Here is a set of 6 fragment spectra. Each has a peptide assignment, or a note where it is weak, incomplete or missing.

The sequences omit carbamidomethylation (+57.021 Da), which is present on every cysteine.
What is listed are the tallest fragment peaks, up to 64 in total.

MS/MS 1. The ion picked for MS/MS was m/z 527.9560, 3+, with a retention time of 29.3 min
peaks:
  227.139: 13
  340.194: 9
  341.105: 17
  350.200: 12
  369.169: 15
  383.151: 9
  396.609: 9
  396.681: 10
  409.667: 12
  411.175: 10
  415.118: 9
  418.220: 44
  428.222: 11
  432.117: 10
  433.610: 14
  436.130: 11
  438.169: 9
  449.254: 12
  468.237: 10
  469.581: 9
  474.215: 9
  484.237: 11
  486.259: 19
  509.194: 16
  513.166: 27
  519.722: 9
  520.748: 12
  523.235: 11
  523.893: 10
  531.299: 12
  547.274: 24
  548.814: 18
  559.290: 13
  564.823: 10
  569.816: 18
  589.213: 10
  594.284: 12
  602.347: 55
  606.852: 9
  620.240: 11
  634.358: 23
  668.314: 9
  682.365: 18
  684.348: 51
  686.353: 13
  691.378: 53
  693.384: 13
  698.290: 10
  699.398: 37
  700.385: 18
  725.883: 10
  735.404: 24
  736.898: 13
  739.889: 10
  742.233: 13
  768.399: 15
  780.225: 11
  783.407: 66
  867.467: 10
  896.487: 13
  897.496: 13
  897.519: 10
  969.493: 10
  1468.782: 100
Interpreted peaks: 547.274 -> y4; 684.348 -> y5; 783.407 -> y6; 896.487 -> y7; 548.814 -> y9 2+; 691.378 -> y12 2+; 1468.782 -> y13; 486.259 -> b5; 682.365 -> y12-H2O 2+; 725.883 -> y13-H2O 2+; 468.237 -> b5-H2O; 897.496 -> y7 isotope
Best match: LSN(+0.98)GLTVIVHEDRK
Confidence: low
Also possible: none found

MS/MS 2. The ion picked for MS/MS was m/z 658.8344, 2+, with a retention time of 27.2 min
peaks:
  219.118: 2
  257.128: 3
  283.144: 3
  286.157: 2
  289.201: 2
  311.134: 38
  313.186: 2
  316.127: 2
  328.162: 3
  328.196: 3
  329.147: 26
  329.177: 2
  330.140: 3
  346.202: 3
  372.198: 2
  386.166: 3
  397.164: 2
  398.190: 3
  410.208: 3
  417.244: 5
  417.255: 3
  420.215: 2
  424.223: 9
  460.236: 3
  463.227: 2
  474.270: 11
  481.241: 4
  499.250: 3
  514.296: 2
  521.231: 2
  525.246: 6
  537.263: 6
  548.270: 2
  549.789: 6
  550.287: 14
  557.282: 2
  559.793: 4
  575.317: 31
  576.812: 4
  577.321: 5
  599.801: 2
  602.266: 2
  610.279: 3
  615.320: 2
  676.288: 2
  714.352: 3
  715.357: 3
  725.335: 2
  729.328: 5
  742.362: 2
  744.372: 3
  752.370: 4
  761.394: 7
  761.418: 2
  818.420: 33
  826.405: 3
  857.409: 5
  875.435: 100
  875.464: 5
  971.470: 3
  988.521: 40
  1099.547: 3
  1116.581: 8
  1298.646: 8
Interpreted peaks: 346.202 -> y3; 417.244 -> y4; 474.270 -> y5; 575.317 -> y6; 761.394 -> y7; 818.420 -> y8; 875.435 -> y9; 988.521 -> y10; 1116.581 -> y11; 329.147 -> b3; 499.250 -> b5; 742.362 -> b7; 971.470 -> b10; 328.196 -> y3-H2O; 329.177 -> y3-NH3; 744.372 -> y7-NH3; 372.198 -> y7-H2O 2+; 857.409 -> y9-H2O; 1099.547 -> y11-NH3; 549.789 -> y11-H2O 2+; 550.287 -> y11-NH3 2+; 311.134 -> b3-H2O; 424.223 -> b4-H2O; 481.241 -> b5-H2O; 725.335 -> b7-NH3; 313.186 -> int(AQL); 328.162 -> int(GAQA)
Best match: EAQLGGWTGAQAK
Confidence: very high
Also possible: none found

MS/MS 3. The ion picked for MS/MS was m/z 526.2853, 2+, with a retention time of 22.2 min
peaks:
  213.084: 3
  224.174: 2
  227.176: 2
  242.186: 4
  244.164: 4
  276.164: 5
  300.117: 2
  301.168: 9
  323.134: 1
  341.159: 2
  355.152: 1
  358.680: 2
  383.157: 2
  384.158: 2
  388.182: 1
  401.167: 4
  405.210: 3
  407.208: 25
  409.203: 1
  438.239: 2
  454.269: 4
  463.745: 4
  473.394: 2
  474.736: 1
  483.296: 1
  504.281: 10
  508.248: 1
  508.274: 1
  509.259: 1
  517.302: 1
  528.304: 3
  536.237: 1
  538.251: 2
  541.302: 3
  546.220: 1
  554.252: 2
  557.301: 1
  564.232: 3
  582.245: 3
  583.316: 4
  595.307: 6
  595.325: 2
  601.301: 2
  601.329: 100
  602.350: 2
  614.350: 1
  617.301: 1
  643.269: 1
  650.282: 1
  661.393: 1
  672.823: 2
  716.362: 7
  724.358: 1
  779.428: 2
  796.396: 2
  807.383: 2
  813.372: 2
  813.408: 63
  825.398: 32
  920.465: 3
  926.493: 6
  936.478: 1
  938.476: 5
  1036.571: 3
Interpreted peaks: 244.164 -> y2; 508.274 -> y4; 595.307 -> y5; 724.358 -> y6; 825.398 -> y7; 938.476 -> y8; 227.176 -> b2; 807.383 -> y7-H2O; 920.465 -> y8-H2O
Best match: IITESTYPK
Confidence: very high
Also possible: none found

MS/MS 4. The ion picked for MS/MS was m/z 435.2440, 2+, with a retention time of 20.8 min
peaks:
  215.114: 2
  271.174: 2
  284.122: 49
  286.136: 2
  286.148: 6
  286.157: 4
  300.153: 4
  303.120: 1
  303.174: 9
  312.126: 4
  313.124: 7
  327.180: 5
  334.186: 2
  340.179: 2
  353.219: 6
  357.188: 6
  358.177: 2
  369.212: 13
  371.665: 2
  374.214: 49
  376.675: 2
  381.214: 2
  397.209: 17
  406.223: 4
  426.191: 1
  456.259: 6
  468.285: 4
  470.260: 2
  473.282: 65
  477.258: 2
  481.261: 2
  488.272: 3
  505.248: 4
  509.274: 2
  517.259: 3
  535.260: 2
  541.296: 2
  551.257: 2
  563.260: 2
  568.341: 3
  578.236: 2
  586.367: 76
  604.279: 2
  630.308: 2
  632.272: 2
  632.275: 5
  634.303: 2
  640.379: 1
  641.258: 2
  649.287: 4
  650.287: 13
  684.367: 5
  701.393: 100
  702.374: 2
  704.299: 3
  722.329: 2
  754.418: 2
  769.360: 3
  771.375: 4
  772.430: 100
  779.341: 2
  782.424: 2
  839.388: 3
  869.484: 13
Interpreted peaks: 303.174 -> y3; 374.214 -> y4; 473.282 -> y5; 586.367 -> y6; 701.393 -> y7; 772.430 -> y8; 284.122 -> b3; 397.209 -> b4; 215.114 -> y2-NH3; 286.148 -> y3-NH3; 357.188 -> y4-NH3; 456.259 -> y5-NH3; 684.367 -> y7-NH3; 754.418 -> y8-H2O; 369.212 -> a4; 869.484 -> parent; 300.153 -> int(ADL)
Best match: PADLVAAGR
Confidence: very high
Also possible: none found

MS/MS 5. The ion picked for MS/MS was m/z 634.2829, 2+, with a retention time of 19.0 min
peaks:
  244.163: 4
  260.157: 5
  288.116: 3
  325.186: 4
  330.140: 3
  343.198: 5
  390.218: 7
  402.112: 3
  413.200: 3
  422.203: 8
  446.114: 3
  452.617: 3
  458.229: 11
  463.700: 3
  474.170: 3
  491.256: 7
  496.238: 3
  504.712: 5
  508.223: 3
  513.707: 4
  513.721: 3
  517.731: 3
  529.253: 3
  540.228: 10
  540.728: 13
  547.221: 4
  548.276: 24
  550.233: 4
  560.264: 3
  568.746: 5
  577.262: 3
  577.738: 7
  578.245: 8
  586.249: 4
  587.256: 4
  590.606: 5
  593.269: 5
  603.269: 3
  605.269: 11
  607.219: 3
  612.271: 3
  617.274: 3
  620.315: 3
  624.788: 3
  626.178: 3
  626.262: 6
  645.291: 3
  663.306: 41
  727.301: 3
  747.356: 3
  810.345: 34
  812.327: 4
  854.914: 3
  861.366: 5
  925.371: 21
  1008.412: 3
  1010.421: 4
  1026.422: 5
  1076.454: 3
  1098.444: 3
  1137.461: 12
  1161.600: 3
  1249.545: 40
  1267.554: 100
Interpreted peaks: 491.256 -> y4; 548.276 -> y5; 663.306 -> y6; 810.345 -> y7; 925.371 -> y8; 1026.422 -> y9; 513.707 -> y9 2+; 577.738 -> y11 2+; 343.198 -> b4; 458.229 -> b5; 605.269 -> b6; 645.291 -> y6-H2O; 861.366 -> y8-CH4SO; 1008.412 -> y9-H2O; 504.712 -> y9-H2O 2+; 540.228 -> y10-H2O 2+; 1137.461 -> y11-NH3; 568.746 -> y11-H2O 2+; 325.186 -> b4-H2O; 587.256 -> b6-H2O; 577.262 -> a6; 1267.554 -> parent; 540.728 -> y10-H2O 2+ isotope; 578.245 -> y11 2+ isotope
Best match: LGATDM(+15.99)N(+0.98)GTTNR
Confidence: very high
Also possible: none found

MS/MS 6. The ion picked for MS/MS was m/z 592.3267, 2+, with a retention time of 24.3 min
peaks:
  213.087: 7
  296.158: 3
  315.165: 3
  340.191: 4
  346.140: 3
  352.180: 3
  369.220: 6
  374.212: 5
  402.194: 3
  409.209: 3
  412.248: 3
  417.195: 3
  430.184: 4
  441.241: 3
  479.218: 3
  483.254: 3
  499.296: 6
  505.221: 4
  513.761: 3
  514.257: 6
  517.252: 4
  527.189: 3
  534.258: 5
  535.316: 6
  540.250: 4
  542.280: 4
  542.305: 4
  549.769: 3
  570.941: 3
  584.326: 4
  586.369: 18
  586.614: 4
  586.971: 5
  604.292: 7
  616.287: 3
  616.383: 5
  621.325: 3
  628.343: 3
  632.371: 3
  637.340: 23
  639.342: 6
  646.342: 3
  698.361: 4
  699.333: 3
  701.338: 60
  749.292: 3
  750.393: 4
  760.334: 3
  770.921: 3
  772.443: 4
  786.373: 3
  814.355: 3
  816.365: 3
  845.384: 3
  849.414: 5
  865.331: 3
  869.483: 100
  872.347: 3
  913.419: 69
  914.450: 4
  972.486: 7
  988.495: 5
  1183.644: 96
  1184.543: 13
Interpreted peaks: 374.212 -> y4; 586.369 -> y6; 772.443 -> y8; 869.483 -> y9; 499.296 -> y10 2+; 315.165 -> b3; 483.254 -> b5; 441.241 -> b9 2+; 1183.644 -> parent
Best match: N(+0.98)AKPADLVAAGR
Confidence: high
Also possible: none found

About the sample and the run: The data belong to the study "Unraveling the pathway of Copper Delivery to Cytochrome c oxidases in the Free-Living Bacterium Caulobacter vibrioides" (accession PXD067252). Biological source: Caulobacter vibrioides NA1000. The sample was digested using trypsin. Data acquired on timsTOF Pro.